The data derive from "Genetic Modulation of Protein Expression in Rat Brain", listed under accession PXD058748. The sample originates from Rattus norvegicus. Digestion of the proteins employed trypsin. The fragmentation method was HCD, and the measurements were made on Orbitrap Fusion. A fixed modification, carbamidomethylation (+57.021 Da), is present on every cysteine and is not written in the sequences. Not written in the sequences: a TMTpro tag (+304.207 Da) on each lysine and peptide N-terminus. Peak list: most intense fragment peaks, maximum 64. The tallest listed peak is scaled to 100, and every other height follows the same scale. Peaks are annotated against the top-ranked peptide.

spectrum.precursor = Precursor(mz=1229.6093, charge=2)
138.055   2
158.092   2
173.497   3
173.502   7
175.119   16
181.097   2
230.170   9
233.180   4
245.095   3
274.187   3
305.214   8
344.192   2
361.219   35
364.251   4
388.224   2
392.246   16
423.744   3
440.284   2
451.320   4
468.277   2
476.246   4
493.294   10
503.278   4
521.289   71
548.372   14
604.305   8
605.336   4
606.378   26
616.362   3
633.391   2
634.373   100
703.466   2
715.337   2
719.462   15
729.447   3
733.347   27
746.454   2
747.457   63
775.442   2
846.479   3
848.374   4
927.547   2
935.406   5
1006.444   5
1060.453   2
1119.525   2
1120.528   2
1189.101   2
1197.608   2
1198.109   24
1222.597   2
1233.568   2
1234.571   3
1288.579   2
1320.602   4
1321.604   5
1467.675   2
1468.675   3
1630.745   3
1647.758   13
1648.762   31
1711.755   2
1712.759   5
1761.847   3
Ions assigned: 175.12 y1 | 274.19 y2 | 361.22 y3 | 476.25 y4 | 604.31 y5 | 733.35 y6 | 848.37 y7 | 935.41 y8 | 1006.44 y9 | 1119.53 y10 | 1233.57 y11 | 1320.60 y12 | 1467.68 y13 | 1711.76 y15 | 392.25 b1 | 521.29 b2 | 634.37 b3 | 747.46 b4 | 158.09 y1-NH3 | 344.19 y3-NH3 | 715.34 y6-H2O | 1647.76 y15-CH4SO | 503.28 b2-H2O | 616.36 b3-H2O | 729.45 b4-H2O | 927.55 b6-CH4SO | 364.25 a1 | 493.29 a2 | 606.38 a3 | 719.46 a4 | 1197.61 p-CH4SO²⁺ | 245.10 int(PM(+15.99)) | 305.21 intact tag | 1120.53 y10+i | 1321.60 y12+i | 1468.68 y13+i
Possible peptides:
#1 SEIIPM(+15.99)FSNLASDEQDSVR | 99%
Modifications: oxidation on M6; Molecular formula: C98[13C]7H169N25[15N]2O38S; Calculated monoisotopic mass: 2457.2018 Da; Precursor mass error: +0.9 ppm; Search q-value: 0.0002; From protein: Protein phosphatase 2 scaffold subunit A alpha (Ppp2r1a, A0ABK0M661); Species: Rattus norvegicus; Precursor neutral mass: 2457.204 Da; Stretches of unproven order: P5-M6